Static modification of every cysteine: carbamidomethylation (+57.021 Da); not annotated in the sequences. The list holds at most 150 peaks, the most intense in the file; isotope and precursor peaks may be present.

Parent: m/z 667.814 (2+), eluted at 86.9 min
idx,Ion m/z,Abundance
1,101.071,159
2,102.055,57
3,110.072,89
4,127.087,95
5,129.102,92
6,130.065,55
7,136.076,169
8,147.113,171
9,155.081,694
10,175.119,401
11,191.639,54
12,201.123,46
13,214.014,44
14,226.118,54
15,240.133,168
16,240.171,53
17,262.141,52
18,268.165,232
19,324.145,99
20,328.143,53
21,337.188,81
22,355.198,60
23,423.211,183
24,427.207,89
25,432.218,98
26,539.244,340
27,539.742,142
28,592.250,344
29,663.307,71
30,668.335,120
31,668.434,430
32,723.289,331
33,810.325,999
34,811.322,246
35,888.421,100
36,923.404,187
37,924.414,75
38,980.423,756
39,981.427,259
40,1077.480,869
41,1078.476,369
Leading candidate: GSLPGLSMCAADR
Confidence: confident
PTMs: only the fixed ones
Elemental formula: C53H91N17O19S2
Intensity explained: 76%
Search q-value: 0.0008
Neutral mass: 1333.613 Da
Specificity: one end was not made by the enzyme
Stretches of unproven order: G1-L3, A10-D12
Annotated peaks:
m/z 175.119: y1
m/z 432.218: y4
m/z 592.250: y5
m/z 723.289: y6
m/z 810.325: y7
m/z 923.404: y8
m/z 980.423: y9
m/z 1077.480: y10
m/z 539.244: y10++
m/z 355.198: b4
m/z 240.133: b3-H2O
m/z 337.188: b4-H2O
m/z 127.087: internal-PG-CO
m/z 155.081: internal-PG
m/z 201.123: internal-SL
m/z 268.165: internal-LPG
m/z 539.742: y10++ isotope
m/z 811.322: y7 isotope
m/z 924.414: y8 isotope
m/z 981.427: y9 isotope
m/z 1078.476: y10 isotope

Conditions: Cleaved with trypsin. Measurements were performed with Q Exactive Plus as the instrument.